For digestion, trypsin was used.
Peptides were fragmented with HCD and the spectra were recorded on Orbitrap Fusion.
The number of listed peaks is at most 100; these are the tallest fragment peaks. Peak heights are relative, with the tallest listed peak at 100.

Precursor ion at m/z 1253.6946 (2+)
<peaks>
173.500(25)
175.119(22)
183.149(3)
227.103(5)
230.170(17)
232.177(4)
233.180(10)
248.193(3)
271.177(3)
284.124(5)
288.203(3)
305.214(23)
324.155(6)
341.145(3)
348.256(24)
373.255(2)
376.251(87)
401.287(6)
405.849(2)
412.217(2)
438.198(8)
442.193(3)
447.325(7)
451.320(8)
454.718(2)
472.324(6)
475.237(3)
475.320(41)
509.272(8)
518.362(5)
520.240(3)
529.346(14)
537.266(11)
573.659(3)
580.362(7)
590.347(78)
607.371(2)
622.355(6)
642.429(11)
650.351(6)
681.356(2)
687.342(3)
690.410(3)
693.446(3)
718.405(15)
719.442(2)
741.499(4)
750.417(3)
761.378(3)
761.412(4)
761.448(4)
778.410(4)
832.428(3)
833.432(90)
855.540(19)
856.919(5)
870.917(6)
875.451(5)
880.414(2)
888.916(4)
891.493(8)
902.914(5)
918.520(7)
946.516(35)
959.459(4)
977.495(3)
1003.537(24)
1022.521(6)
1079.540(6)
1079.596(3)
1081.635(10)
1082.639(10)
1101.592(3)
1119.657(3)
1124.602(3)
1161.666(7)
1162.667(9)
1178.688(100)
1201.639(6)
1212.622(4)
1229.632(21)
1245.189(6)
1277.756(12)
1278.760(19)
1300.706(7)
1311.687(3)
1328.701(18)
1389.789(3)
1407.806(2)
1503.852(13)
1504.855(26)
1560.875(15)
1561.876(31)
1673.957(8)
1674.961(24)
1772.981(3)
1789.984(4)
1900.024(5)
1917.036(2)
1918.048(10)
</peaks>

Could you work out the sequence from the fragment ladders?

The precursor appears at m/z 1253.6946 with charge 2+; its neutral mass is 2505.375 Da.

Take water plus a proton (19.018) as the start and read the y series from the C-terminus:
y1 175.119: +156.101 = R
y2 288.203: +113.084 = L/I
y3 401.287: +113.084 = L/I
y4 472.324: +71.037 = A
y5 529.346: +57.022 = G
y6 642.429: +113.083 = L/I
y7 741.499: +99.070 = V
y8 855.540: +114.041 = N
y10 1081.635: +226.095 = tentatively E + P, order unknown
y11 1178.688: +97.053 = P
y12 1277.756: +99.068 = V
y14 1503.852: +226.096 = tentatively E + P, order unknown
y15 1560.875: +57.023 = G
y16 1673.957: +113.082 = L/I
y18 1917.036: +243.079 = tentatively D + Q, or E + N, order unknown
MH+ - last y ion: 589.35 = tentatively E + R, or V + W, after taking off the terminal +304.21, order unknown

b series read N-terminus first; origin at a proton (1.007):
b1 376.251: +375.244 = A with the terminal +304.21
b2 475.320: +99.069 = V
b3 590.347: +115.027 = D
b4 718.405: +128.058 = Q
b5 833.432: +115.027 = D
b6 946.516: +113.084 = L/I
b7 1003.537: +57.021 = G
b9 1229.632: +226.095 = tentatively E + P, order unknown
b10 1328.701: +99.069 = V

Sequence with mass gaps: [+304.2071]-AVDQDLG<226.095>VP<226.095>NVLGALLR. Each L may be isoleucine.

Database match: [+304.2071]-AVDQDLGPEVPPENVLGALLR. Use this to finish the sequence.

- PE: calculated 226.095, observed 226.095
- PE: calculated 226.095, observed 226.095
The whole peptide comes to 2505.376 Da, against 2505.375 measured.

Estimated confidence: very strong
Explained peaks:
175.12 → y1
227.10 → int. PE
271.18 → y2-NH3
284.12 → int. GPE
288.20 → y2
305.21 → whole tag
324.16 → int. PPE
341.15 → int. PEN
348.26 → a1
376.25 → b1
401.29 → y3
438.20 → int. PPEN
447.33 → a2
472.32 → y4
475.32 → b2
529.35 → y5
537.27 → int. PPENV
590.35 → b3
642.43 → y6
650.35 → int. PPENVL
690.41 → a4
718.41 → b4
741.50 → y7
833.43 → b5
855.54 → y8
918.52 → a6
946.52 → b6
1003.54 → b7
1081.64 → y10
1082.64 → y10 isotope
1161.67 → y11-NH3
1162.67 → y11-NH3 isotope
1178.69 → y11
1201.64 → a9
1229.63 → b9
1245.19 → p-NH3^2
1277.76 → y12
1278.76 → y12 isotope
1300.71 → a10
1328.70 → b10
1503.85 → y14
1560.88 → y15
1673.96 → y16
1900.02 → y18-NH3
1917.04 → y18